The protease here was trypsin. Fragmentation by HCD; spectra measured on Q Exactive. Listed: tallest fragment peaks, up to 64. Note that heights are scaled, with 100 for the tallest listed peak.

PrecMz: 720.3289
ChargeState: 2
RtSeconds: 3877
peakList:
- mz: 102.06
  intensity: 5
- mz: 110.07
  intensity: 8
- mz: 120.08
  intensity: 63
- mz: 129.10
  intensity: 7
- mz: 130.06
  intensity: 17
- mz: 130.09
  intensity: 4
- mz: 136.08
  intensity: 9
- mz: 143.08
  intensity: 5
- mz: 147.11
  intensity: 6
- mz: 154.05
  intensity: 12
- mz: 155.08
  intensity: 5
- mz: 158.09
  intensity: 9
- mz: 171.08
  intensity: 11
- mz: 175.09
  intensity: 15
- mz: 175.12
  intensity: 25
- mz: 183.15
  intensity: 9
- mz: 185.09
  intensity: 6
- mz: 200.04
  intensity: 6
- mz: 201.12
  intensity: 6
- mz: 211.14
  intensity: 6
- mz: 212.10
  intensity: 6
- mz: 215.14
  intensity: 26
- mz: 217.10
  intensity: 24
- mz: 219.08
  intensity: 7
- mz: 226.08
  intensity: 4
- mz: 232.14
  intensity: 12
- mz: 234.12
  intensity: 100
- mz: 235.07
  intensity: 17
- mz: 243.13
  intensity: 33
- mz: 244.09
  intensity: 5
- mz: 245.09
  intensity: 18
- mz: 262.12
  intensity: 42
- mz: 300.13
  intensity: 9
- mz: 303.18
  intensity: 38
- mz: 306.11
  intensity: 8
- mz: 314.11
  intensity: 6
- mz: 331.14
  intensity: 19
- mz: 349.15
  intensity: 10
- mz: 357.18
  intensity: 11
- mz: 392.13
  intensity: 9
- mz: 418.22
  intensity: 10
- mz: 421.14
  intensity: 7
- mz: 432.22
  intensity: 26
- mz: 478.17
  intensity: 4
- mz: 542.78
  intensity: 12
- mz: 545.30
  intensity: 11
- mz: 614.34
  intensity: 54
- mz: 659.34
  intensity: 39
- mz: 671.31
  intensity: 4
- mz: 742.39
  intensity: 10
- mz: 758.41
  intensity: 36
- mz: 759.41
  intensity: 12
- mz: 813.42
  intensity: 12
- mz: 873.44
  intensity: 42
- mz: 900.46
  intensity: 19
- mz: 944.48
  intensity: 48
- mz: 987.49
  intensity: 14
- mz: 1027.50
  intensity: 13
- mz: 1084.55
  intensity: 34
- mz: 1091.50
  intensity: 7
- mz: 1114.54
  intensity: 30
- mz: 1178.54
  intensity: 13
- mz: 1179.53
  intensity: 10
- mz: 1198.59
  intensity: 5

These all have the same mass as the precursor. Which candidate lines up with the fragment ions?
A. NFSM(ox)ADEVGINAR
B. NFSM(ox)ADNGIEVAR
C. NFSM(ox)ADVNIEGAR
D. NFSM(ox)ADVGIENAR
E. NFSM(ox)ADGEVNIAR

Selected: C, NFSM(ox)ADVNIEGAR. Matched b and y ions per candidate: 8 for A, 8 for B, 11 for C, 9 for D and 8 for E.

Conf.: 99%
Peak identities:
- imm(E), 102.06
- imm(F), 120.08
- y1-NH3, 158.09
- y1, 175.12
- int IE-CO, 215.14
- int M(ox)A, 219.08
- a2, 234.12
- int SM(ox), 235.07
- int IE, 243.13
- b2-NH3, 245.09
- b2, 262.12
- y3, 303.18
- int SM(ox)A, 306.11
- b3-H2O, 331.14
- b3, 349.15
- int NIE, 357.18
- int SM(ox)AD, 421.14
- y4, 432.22
- b4-H2O, 478.17
- y5, 545.30
- y6, 659.34
- y7, 758.41
- y8, 873.44
- y9, 944.48
- y11-CH4SO, 1114.54
- y11, 1178.54